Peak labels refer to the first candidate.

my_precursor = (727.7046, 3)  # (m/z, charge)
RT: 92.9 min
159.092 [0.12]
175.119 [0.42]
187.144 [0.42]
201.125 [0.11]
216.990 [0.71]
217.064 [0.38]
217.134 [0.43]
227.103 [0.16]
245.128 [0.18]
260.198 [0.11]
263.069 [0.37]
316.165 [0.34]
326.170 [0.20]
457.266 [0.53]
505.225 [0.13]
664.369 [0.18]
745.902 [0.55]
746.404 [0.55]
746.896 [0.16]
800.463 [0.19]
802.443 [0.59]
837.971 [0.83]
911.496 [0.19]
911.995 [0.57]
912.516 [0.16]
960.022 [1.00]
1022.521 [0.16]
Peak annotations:
| m/z | ion |
|---|---|
| 175.119 | y(1) |
| 800.463 | y(8) |
| 664.369 | y(12)++ |
| 745.902 | y(13)++ |
| 802.443 | y(14)++ |
| 911.496 | y(16)++ |
| 960.022 | y(17)++ |
| 263.069 | b(2) |
| 201.125 | SL internal |
| 217.134 | PF-CO internal |
| 245.128 | PF internal |
| 316.165 | PFA internal |
| 746.404 | y(13)++ iso1 |
Best candidate: M(+15.99)DPFAIYLEERPGTGSLIR
Certainty: 0.90
Lower-ranked matches: none close
Modifications: oxidation on M1 | Mass error: -0.7 ppm | Explained intensity: 52% | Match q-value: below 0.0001 | Protein match: 1,4-alpha-glucan branching enzyme GlgB (glgB, Q8DT52) | Protein positions: 99-117 | Protein's organism: Streptococcus mutans

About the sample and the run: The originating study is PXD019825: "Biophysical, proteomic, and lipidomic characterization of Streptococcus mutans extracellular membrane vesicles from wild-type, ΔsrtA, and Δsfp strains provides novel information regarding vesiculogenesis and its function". The specimen is from Streptococcus mutans serotype C. Sample conditions: material: cytoplasmic membrane; medium: Terleckyj defined medium; genotype: sfp deletion. The peptides come from proteins digested with trypsin. Tandem mass spectra were obtained on Q Exactive HF.